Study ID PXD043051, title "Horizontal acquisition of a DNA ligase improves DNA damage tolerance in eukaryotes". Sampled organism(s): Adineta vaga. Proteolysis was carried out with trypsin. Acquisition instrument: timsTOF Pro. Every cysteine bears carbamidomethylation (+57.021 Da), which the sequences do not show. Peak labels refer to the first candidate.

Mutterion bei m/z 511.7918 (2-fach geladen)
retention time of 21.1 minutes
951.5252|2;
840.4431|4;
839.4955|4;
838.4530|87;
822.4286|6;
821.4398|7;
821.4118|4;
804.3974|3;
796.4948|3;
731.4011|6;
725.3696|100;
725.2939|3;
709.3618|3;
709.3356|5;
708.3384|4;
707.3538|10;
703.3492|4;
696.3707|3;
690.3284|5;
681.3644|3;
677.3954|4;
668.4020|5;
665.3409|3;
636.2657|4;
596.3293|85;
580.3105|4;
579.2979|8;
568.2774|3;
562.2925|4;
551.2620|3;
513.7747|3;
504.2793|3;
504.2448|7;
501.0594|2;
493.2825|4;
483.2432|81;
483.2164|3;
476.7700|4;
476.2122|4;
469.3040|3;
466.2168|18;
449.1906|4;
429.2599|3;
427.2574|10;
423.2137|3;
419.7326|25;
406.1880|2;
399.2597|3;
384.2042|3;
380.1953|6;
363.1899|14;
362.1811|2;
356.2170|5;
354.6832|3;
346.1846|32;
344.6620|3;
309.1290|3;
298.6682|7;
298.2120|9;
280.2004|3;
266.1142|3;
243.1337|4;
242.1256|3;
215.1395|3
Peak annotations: 215.14 LE-CO internal, 242.13 y4++, 243.13 LE internal, 280.20 b3-H2O+, 298.21 b3+, 298.67 y5++, 309.13 HGN internal, 346.18 y3+, 356.22 LLE internal, 362.18 EIH-H2O internal, 363.19 y6++, 380.20 EIH internal, 399.26 a4+, 419.73 y7++, 427.26 b4+, 466.22 y4-NH3+, 469.30 LLEI internal, 483.24 y4+, 493.28 LEIH internal, 579.30 y5-NH3+, 596.33 y5+, 677.40 b6+, 707.35 y6-H2O+, 708.34 y6-NH3+, 725.37 y6+, 821.44 y7-NH3+, 838.45 y7+
Potential peptides: {"ALLEIHGNR": "99%"}
Formula: C44H75N15O13 | Precursor error: +2.1 ppm | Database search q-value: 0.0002 | Precursor neutral mass: 1021.569 Da